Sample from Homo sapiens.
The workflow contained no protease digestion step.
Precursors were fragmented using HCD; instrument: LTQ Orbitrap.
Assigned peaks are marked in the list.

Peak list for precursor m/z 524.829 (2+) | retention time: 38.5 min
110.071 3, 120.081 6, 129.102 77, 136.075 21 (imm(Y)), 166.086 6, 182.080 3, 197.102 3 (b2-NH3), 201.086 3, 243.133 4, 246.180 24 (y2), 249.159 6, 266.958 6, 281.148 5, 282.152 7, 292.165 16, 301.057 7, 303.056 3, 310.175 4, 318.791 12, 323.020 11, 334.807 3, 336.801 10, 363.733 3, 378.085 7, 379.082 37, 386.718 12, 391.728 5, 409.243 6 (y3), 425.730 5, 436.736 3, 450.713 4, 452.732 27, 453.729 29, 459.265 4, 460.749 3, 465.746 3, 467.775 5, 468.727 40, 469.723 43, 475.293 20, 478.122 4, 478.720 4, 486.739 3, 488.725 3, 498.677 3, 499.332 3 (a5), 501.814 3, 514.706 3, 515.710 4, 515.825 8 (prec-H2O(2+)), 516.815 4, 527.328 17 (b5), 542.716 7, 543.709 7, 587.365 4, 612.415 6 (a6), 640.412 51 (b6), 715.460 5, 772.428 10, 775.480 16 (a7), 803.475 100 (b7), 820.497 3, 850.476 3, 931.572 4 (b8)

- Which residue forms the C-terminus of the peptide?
  V, that is, valine.

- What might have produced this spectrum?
  GRTVILYKV [secure]

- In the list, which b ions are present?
  b5, b6, b7 and b8.

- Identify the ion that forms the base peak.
  Ion b7 is the peak at m/z 803.475: the first 7 residues (GRTVILY), charge 1+.

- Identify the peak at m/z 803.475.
  The signal at m/z 803.475 is annotated b7: the first 7 residues (GRTVILY), charge 1+.

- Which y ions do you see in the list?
  y2 and y3.